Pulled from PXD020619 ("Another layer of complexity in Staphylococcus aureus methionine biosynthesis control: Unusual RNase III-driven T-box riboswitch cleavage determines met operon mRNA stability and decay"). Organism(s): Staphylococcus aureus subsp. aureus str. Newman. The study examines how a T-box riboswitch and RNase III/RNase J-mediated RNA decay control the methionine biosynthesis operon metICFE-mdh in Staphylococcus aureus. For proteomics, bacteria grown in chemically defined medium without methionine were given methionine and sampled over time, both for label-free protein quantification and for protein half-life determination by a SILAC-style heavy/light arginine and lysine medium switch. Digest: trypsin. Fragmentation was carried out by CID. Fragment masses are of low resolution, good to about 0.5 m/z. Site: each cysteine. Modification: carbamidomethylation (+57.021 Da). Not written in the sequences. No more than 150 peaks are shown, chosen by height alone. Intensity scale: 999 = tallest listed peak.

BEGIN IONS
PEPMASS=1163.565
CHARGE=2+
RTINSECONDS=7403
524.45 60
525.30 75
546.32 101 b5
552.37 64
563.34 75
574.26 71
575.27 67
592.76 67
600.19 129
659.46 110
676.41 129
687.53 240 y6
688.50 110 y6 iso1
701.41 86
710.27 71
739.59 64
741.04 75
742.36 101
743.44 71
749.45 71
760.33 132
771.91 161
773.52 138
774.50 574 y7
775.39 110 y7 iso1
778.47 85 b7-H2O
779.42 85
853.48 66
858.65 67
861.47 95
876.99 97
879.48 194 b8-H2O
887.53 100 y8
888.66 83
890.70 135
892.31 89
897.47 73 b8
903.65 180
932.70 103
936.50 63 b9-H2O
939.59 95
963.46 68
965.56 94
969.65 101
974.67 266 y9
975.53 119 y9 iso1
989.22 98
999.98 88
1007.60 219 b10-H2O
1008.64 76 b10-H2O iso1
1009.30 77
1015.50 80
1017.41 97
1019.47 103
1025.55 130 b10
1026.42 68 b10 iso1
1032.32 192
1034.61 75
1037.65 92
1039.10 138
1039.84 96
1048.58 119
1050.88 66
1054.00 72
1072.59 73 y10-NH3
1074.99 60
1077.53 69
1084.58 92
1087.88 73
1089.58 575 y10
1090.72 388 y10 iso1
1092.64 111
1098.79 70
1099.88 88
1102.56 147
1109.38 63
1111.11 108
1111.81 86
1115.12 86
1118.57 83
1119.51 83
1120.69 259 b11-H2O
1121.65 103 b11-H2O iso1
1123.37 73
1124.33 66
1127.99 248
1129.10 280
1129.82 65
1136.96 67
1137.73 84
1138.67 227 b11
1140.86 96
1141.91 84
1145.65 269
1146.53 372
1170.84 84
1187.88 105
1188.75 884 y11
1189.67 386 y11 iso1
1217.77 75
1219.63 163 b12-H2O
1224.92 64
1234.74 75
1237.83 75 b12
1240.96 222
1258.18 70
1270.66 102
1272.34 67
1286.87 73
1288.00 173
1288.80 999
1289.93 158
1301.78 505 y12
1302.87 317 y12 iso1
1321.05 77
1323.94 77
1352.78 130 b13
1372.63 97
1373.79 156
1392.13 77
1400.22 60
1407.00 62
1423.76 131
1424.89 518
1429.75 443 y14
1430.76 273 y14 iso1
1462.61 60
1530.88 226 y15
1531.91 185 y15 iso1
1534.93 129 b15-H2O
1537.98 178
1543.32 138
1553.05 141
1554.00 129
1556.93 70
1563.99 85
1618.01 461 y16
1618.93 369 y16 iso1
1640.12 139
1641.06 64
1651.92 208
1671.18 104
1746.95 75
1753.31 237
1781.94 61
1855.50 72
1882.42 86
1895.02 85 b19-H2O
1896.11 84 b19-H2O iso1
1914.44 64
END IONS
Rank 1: TVEDTYSTGAIVDSISSSVQMK[Label:13C(6)15N(2)] - very high
Mods: a heavy SILAC label on K22
Formula: C91[13C]6H160N22[15N]2O39S
Intensity explained: 41%
Organism: Staphylococcus aureus
Precursor neutral mass: 2325.115 Da
Order not fixed by the main ion series: T1-T5, G9-A10, S17-K22